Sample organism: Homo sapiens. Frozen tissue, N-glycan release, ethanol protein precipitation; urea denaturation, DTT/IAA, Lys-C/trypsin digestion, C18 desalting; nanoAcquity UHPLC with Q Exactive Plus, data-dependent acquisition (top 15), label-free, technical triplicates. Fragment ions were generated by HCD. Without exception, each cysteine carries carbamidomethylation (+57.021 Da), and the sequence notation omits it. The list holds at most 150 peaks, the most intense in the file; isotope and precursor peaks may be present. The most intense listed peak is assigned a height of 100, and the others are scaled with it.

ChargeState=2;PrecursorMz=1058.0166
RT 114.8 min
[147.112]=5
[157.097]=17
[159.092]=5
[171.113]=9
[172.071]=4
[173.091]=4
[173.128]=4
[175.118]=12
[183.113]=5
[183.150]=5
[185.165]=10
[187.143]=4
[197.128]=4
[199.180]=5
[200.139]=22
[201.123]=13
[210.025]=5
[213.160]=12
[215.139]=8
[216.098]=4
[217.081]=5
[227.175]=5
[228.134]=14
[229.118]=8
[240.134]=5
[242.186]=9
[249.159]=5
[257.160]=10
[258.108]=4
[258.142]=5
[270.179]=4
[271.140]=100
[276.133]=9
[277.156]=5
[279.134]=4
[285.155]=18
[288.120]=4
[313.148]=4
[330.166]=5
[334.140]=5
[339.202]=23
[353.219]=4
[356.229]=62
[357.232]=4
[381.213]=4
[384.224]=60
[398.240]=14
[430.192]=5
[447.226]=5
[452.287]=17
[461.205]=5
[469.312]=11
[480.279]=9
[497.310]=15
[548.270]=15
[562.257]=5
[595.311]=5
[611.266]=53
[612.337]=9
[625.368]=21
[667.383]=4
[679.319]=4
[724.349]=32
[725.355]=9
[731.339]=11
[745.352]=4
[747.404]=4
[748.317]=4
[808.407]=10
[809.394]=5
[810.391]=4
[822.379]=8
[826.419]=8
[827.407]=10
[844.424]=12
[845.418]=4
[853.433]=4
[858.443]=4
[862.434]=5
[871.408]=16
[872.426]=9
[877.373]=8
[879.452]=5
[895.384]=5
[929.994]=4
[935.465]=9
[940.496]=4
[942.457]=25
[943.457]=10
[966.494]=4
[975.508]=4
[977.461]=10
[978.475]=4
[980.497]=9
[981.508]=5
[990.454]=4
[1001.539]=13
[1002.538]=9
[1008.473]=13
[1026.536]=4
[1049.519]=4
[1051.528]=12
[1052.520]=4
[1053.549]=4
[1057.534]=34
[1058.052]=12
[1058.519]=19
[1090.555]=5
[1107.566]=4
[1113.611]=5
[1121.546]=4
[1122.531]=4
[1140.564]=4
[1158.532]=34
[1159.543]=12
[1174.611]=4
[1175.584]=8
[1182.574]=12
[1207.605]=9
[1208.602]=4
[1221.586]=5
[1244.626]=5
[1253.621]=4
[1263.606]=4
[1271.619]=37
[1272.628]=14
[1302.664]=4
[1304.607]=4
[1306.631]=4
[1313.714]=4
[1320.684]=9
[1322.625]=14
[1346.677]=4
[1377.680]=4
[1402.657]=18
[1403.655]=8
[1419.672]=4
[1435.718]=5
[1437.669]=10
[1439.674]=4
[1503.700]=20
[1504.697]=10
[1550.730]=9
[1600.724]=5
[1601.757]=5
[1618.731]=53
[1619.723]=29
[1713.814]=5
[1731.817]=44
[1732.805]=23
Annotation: 271.140 -> b3 | 356.229 -> a4 | 384.224 -> b4 | 1618.731 -> y14 | 611.266 -> y5 | 1731.817 -> y15 | 1271.619 -> y11 | 1158.532 -> y10 | 724.349 -> y6 | 1619.723 -> y14 isotope | 942.457 -> y8 | 200.139 -> int KA | 1503.700 -> y13 | 285.155 -> int GNI | 1402.657 -> y12 | 157.097 -> b2 | 871.408 -> y7 | 497.310 -> b5 | 398.240 -> int GNII | 228.134 -> int NI | 1272.628 -> y11 isotope | 201.123 -> int ID-CO | 1008.473 -> y18++ | 1159.543 -> y10 isotope | 844.424 -> b8 | 469.312 -> a5 | 827.407 -> b8-NH3 | 1504.697 -> y13 isotope | 943.457 -> y8 isotope | 480.279 -> b5-NH3 | 725.355 -> y6 isotope | 612.337 -> b6 | 242.186 -> int LK | 229.118 -> int ID | 1403.655 -> y12 isotope | 215.139 -> int IT | 826.419 -> b8-H2O | 227.175 -> int II | 1600.724 -> y14-H2O | 217.081 -> int DT | 430.192 -> int KADD | 334.140 -> int DAF | 461.205 -> int IDTM | 447.226 -> int TMIT | 1244.626 -> b12 | 595.311 -> b6-NH3 | 1713.814 -> y15-H2O | 330.166 -> int IDT | 199.180 -> int II-CO | 172.071 -> int GN | 1049.519 -> prec-NH3++ | 197.128 -> int IT-H2O | 357.232 -> a4 isotope | 1253.621 -> y11-H2O | 187.143 -> int IT-CO | 288.120 -> int TDA
Proposed peptides: {"VGNIIDTMITDAFLKADDY": "99%"}
Chemical formula: C94H147N21O32S
Calculated mass: 2114.0242 Da
Explained intensity: 58%
Species: Homo sapiens
Measured neutral mass: 2114.019 Da
Residues the ladder does not order: T10-D11, K15-Y19